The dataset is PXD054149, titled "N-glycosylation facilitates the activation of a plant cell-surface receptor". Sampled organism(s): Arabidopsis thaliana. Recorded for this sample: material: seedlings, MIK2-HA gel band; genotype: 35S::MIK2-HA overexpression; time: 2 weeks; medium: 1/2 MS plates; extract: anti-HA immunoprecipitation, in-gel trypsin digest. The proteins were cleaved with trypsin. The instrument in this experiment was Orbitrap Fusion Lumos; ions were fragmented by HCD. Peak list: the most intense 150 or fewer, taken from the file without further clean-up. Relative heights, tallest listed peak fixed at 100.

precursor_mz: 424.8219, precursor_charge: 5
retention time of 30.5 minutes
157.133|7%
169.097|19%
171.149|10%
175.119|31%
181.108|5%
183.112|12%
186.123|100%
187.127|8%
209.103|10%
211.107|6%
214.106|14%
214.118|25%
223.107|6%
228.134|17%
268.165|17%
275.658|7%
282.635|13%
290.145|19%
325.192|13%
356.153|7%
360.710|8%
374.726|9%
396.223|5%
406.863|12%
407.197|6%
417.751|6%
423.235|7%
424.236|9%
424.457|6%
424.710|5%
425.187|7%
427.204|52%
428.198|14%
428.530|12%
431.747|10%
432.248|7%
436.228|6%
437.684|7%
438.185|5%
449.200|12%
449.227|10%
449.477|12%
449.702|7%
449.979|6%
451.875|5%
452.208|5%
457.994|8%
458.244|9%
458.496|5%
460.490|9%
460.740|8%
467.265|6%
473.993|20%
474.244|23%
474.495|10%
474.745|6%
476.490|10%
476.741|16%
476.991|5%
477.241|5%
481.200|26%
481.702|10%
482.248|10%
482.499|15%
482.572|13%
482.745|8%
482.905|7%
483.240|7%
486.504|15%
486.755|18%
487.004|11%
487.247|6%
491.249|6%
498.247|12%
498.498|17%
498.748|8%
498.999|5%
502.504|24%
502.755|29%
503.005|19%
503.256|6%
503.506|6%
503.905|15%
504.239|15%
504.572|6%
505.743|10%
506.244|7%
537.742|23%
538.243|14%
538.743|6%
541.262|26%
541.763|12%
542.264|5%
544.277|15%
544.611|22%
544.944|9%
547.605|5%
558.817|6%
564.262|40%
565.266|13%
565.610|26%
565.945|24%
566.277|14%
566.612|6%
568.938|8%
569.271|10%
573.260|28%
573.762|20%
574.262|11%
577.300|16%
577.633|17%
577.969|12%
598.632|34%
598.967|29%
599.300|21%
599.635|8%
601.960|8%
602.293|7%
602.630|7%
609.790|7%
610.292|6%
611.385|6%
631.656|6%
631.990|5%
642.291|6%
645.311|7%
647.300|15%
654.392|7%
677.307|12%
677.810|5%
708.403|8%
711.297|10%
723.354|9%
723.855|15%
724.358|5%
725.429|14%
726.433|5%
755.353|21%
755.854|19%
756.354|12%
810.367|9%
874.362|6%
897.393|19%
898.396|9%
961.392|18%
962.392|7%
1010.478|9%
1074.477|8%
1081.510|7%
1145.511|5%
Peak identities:
y1 +R	175.12
y2 +D	290.15
y3 +H	427.20
y3^2	214.11
y4 +H	564.26
y4^2	282.64
y5 +M[Oxidation]	711.30
y5^2	356.15
y6 +Y	874.36
y6^2	437.68
y7 +S	961.39
y7^2	481.20
y8 +L	1074.48
y8^2	537.74
y9 +A	1145.51
y9^2	573.26
y10^3 +H	428.20
y11^2 +A	677.31
y11^3	451.88
y13^2 +GV	755.35
y13^3	503.91
y14^3 +K[Carbamidomethyl]	565.61
y15^3 +V	598.63
y16^3 +V	631.66
b2 +IN	228.13
b5 +VVK[Carbamidomethyl]	611.39
y5-CH4SO	647.30
y6-CH4SO	810.37
y7-CH4SO	897.39
y7-CH4SO^2	449.20
y8-CH4SO	1010.48
y8-CH4SO^2	505.74
y9-CH4SO	1081.51
y9-CH4SO^2	541.26
y11-CH4SO^2	645.31
y13-CH4SO^2	723.35
b2-NH3	211.11
y10^3 M+1	428.53
y6^2 M+1	438.19
y7-CH4SO^2 M+1	449.70
y11^3 M+1	452.21
y7^2 M+1	481.70
y13^3 M+1	504.24
y13^3 M+2	504.57
y8-CH4SO^2 M+1	506.24
y8^2 M+1	538.24
y8^2 M+2	538.74
y9-CH4SO^2 M+1	541.76
y9-CH4SO^2 M+2	542.26
y4 M+1	565.27
y14^3 M+1	565.95
y14^3 M+2	566.28
y14^3 M+3	566.61
y9^2 M+1	573.76
y9^2 M+2	574.26
y15^3 M+1	598.97
y15^3 M+2	599.30
y15^3 M+3	599.64
y16^3 M+1	631.99
y11^2 M+1	677.81
y13-CH4SO^2 M+1	723.86
y13-CH4SO^2 M+2	724.36
y13^2 M+1	755.85
y13^2 M+2	756.35
y7-CH4SO M+1	898.40
y7 M+1	962.39
Proposed sequence: INVVK[Carbamidomethyl]GVAHALSYM[Oxidation]HHDR (confidence 0.70) or another sequence or form (confidence 0.30)
Neutral mass: 2119.073 Da